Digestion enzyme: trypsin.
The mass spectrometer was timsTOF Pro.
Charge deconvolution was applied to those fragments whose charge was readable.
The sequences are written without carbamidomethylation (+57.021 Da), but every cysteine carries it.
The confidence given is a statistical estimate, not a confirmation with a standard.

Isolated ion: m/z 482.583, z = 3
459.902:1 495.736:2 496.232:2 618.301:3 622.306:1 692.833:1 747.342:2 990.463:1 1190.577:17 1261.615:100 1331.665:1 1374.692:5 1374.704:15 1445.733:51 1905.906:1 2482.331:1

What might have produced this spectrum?
ALAK(+72.02)DKEWQER
How sure: fairly confident

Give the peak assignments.
495.736 y(7)²⁺ | 618.301 y(4) | 622.306 y(9)-H2O²⁺ | 747.342 y(5) | 990.463 y(7) | 1190.577 y(8) | 1261.615 y(9) | 1374.704 y(10) | 1445.733 p

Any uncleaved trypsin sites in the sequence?
Missed cleavages: 1; C-terminal to K6.

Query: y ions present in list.
y4, y5, y7, y8, y9 and y10.